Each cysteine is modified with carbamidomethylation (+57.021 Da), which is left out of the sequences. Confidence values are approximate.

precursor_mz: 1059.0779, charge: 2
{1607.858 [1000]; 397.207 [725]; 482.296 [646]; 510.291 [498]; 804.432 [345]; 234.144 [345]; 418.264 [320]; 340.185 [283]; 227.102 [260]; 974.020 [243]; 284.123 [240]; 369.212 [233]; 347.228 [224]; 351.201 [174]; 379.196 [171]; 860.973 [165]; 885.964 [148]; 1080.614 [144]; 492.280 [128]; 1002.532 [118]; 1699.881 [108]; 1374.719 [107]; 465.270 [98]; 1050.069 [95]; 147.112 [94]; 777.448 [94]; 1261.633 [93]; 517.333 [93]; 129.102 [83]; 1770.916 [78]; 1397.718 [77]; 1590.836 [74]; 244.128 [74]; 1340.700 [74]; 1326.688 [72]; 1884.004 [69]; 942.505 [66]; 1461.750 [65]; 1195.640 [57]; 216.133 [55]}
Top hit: LGPEIPLAMDRFPYVALSK
Chance of being right: 99%
Mods: none; Theoretical neutral mass: 2116.1391 Da; Share of listed intensity explained: 92%; Backbone bonds with an ion: 14 of 18; Protein: Alkaline phosphatase, placental type (ALPP, P05187); Species: Homo sapiens; Observed mass: 2116.141 Da; Order taken from the database: P3-E4, P6-L7, R11-F12, P13-Y14
Peak annotations:
- y14, 1607.86
- b4, 397.21
- a5, 482.30
- b5, 510.29
- y14++, 804.43
- y2, 234.14
- y4, 418.26
- internal PEI, 340.19
- internal PE, 227.10
- y17++, 974.02
- internal GPE, 284.12
- a4, 369.21
- y3, 347.23
- b4-H2O, 379.20
- y15++, 860.97
- b16++, 885.96
- y9, 1080.61
- b5-H2O, 492.28
- y18++, 1002.53
- b15, 1699.88
- parent-H2O++, 1050.07
- y1, 147.11
- y7, 777.45
- y5, 517.33
- y1-H2O, 129.10
- b16, 1770.92
- y12, 1397.72
- y14-NH3, 1590.84
- b12, 1340.70
- y11, 1326.69
- b17, 1884.00
- b17++, 942.51
- y10, 1195.64
- y2-H2O, 216.13

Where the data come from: Origin (species): Homo sapiens. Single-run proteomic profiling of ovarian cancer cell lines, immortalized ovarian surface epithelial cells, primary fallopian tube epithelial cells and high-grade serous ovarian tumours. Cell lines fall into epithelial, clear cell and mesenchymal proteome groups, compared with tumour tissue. Conditions of this sample: material: primary fallopian tube epithelial cells. The proteins underwent trypsin digestion. The fragmentation method was HCD.